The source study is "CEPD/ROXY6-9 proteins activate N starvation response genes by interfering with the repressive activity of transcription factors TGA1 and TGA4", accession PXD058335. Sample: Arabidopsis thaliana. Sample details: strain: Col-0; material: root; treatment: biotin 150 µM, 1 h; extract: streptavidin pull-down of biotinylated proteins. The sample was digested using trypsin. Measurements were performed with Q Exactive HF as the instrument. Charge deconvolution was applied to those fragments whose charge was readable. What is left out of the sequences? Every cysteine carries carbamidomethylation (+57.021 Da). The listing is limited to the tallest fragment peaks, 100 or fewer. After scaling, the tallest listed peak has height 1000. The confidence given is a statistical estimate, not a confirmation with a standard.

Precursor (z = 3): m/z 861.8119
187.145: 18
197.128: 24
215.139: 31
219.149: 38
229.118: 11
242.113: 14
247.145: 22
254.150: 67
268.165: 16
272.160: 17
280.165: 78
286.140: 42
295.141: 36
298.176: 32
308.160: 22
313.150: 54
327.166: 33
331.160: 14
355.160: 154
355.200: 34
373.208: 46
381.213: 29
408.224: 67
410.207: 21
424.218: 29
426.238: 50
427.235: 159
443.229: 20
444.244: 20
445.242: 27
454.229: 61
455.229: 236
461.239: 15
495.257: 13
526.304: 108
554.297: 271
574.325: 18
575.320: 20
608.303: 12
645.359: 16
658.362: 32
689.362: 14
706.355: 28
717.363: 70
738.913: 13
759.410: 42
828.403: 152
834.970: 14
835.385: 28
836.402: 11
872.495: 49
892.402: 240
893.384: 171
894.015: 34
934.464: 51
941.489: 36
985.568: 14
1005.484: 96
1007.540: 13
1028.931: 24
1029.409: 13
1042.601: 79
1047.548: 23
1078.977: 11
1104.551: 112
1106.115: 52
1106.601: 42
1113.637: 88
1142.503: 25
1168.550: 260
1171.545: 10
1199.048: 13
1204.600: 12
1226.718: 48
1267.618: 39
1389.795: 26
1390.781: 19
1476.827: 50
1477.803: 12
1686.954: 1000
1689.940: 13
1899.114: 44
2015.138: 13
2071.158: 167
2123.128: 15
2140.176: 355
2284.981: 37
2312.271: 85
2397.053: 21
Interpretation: GTITAS[Dehydrated]GDLVPLSYIAGLLTGRPNSK [0.70]; alternatively GTITASGD[Dehydrated]LVPLSYIAGLLTGRPNSK [0.20]
Neutral mass: 2582.414 Da
Labelled peaks under the best match: 445.242 is y4 | 658.362 is y6 | 759.410 is y7 | 872.495 is y8 | 1042.601 is y10 | 1113.637 is y11 | 1226.718 is y12 | 1389.795 is y13 | 1476.827 is y14 | 738.913 is y14^2 | 1686.954 is y16 | 1899.114 is y18 | 2071.158 is y20 | 2140.176 is y21 | 1106.115 is y22^2 | 2312.271 is y23 | 272.160 is b3 | 373.208 is b4 | 444.244 is b5 | 331.160 is y3-NH3 | 427.235 is y4-H2O | 834.970 is y16-H2O^2 | 254.150 is b3-H2O | 355.200 is b4-H2O | 426.238 is b5-H2O | 495.257 is b6-H2O | 187.145 is TI-CO internal | 197.128 is VP internal | 215.139 is TI internal | 229.118 is DL internal | 242.113 is TAS[Dehydrated] internal | 280.165 is PLS-H2O internal | 286.140 is GDL internal | 298.176 is PLS internal | 355.160 is S[Dehydrated]GDL internal | 461.239 is PLSY internal | 574.325 is PLSYI internal | 645.359 is PLSYIA internal